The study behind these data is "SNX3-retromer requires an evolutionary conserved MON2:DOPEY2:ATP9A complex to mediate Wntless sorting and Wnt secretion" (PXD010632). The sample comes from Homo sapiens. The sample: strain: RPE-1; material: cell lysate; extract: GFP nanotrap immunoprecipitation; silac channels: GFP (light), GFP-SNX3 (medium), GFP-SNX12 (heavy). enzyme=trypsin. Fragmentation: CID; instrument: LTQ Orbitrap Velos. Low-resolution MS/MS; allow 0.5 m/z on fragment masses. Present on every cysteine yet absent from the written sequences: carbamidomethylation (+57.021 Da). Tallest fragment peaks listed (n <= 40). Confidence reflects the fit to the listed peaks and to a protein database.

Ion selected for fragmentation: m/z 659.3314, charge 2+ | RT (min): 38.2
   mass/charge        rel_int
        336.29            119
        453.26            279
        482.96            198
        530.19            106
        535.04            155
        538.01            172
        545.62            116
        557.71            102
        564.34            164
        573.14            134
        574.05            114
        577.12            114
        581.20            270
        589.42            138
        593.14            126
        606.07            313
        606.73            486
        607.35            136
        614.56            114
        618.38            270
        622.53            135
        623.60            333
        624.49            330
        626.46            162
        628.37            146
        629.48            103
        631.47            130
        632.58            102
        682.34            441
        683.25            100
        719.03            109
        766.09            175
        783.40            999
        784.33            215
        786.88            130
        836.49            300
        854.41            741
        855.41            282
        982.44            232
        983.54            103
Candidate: DGYQATTQGQLK(+8.01)
Confidence: high
Mods: a heavy SILAC label on K12
Calculated mass: 1316.6452 Da
Bond coverage: 6 of 11
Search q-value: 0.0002
Protein: Dedicator of cytokinesis protein 1 (DOCK1, Q14185)
Precursor neutral mass: 1316.648 Da
Fragment ions:
  453.26 y4
  535.04 b5
  564.34 y5-NH3 or y10-H2O^2
  581.20 y5
  682.34 y6
  683.25 y6+i
  783.40 y7
  784.33 y7+i
  854.41 y8
  855.41 y8+i
  982.44 y9
  983.54 y9+i